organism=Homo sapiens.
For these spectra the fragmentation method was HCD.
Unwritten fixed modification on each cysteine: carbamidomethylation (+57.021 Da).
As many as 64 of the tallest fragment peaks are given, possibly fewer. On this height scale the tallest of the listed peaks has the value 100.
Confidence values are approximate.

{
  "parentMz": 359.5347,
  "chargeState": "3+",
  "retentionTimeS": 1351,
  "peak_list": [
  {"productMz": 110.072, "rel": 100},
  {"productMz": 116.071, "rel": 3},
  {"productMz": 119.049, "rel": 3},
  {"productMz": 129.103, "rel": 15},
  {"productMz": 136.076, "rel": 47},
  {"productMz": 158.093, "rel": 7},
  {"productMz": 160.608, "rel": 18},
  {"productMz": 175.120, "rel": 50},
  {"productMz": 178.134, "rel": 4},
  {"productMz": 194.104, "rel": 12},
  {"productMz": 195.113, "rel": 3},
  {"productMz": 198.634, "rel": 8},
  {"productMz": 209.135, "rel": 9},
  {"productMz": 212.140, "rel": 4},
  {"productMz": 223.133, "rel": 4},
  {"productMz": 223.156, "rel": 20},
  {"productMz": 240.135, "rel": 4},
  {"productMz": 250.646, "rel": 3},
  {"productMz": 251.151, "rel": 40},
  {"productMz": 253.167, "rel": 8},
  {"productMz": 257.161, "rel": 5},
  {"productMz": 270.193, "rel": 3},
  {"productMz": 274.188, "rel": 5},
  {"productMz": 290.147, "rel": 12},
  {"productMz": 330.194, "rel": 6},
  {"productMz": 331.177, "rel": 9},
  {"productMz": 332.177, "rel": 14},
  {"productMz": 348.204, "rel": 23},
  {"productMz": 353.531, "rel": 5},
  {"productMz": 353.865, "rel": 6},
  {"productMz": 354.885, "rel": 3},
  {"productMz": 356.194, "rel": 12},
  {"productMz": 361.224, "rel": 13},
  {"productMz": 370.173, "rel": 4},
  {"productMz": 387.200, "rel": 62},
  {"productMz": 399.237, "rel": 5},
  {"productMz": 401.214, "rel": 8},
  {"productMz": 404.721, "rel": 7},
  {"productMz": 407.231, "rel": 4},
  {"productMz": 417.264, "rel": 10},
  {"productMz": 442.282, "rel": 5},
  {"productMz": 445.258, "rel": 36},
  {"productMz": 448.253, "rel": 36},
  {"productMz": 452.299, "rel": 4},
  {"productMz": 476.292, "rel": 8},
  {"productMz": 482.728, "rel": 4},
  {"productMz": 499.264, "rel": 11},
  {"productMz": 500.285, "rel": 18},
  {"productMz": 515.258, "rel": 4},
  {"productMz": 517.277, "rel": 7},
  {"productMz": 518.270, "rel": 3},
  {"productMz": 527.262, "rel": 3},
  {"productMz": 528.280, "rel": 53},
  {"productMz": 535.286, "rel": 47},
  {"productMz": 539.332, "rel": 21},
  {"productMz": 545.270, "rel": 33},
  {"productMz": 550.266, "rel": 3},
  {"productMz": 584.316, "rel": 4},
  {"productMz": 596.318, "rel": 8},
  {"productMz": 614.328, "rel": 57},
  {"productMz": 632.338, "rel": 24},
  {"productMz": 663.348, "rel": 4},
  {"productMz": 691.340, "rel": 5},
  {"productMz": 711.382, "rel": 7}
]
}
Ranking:
1) HLPPPSSSVR 99%
Modifications: none | Elemental formula: C47H77N15O14 | Explained intensity: 54% | Cleavages seen: 8 of 9 | Organism: Homo sapiens | Observed mass: 1075.582 Da | Residues whose order the peaks leave open: H1-L2
Fragment matches:
110.072  imm(H)
614.328  y6-H2O
175.120  y1
535.286  y5
251.151  b2
448.253  y4
445.258  b4
632.338  y6
348.204  b3
223.156  a2
361.224  y3
356.194  y7-H2O^2
417.264  a4
711.382  y7-H2O
158.093  y1-NH3
404.721  y8-H2O^2
517.277  y5-H2O
330.194  b3-H2O
353.865  parent-H2O^3+i
274.188  y2
257.161  y2-NH3
353.531  parent-H2O^3
223.133  b4^2
195.113  internal-PP